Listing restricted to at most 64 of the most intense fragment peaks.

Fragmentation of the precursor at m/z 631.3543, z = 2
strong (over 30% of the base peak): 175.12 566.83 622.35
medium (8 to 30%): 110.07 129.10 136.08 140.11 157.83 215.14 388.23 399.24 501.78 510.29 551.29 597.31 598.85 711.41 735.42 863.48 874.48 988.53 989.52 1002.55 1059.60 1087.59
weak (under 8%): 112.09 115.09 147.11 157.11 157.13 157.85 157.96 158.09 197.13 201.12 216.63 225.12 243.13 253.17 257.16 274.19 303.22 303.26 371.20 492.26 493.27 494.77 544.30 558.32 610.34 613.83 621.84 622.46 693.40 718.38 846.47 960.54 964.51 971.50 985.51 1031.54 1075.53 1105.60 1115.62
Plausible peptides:
  ELRQK[+56.0262]YNVR	probable, 90%
Formula: C55H92N18O16
Calculated mass: 1260.6939 Da
Error: +0.1 ppm
Share of listed intensity explained: 69%
Backbone bonds with an ion: 8 of 8
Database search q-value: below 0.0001
Neutral mass: 1260.694 Da
Residues the ladder does not order: none
Interpreted peaks:
immonium R-NH3: 112.09
immonium Y: 136.08
y(1)-H2O: 157.11
y(1)-NH3: 158.09
y(1): 175.12
a(2): 215.14
b(2)-H2O: 225.12
b(2): 243.13
y(2)-NH3: 257.16
y(2): 274.19
y(3)-NH3: 371.20
y(3): 388.23
b(3): 399.24
b(7) 2+: 494.77
y(7)-NH3 2+: 501.78
y(7) 2+: 510.29
b(8) 2+: 544.30
y(4): 551.29
y(8)-NH3 2+: 558.32
y(8) 2+: 566.83
prec-H2O 2+: 622.35
b(5)-H2O: 693.40
b(5): 711.41
y(5): 735.42
y(6): 863.48
b(6): 874.48
b(7)-NH3: 971.50
b(7): 988.53
y(7)-NH3: 1002.55
a(8): 1059.60
b(8): 1087.59

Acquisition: The sample under study is from Homo sapiens. Conditions of this sample: strain: U2OS; material: cells (histone gel bands from total extract). Cleavage enzyme: trypsin. MS/MS on Q Exactive HF, fragmentation by HCD.